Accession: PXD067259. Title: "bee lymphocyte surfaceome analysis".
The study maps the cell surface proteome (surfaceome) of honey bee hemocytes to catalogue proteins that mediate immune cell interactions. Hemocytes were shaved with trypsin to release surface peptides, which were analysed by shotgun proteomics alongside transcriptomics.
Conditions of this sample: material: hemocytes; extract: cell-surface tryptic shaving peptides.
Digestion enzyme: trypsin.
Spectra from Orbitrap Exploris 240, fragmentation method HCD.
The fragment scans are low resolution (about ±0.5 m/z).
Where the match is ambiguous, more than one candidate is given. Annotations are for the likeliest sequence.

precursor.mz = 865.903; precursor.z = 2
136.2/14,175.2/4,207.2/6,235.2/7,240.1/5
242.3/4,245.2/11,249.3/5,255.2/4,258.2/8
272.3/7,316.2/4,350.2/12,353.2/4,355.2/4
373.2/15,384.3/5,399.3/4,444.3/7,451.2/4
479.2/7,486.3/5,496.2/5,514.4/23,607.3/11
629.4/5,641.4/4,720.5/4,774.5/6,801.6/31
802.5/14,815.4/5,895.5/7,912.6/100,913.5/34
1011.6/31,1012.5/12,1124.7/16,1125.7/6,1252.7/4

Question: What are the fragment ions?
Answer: y1 (175.2); y2 (272.3); y4 (514.4); y5 (629.4); y7 (815.4); y8 (912.6); y9 (1011.6); y10 (1124.7); y11 (1252.7); b2 (235.2); b3 (350.2); b4 (479.2); b5 (607.3); b6 (720.5); y2-17 (255.2); y7-18(2+) (399.3); y8-17 (895.5); b7-18 (801.6); a2 (207.2); a4 (451.2); b7-18 13C (802.5); y8 13C (913.5); y9 13C (1012.5); y10 13C (1125.7)

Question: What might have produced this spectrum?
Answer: YADEQIVPGEDNQPR
Estimated confidence: 99%

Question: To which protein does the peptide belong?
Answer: Solute carrier family 35 member F6 (LOC412320, A0A7M7GXP3), residues 27 to 41.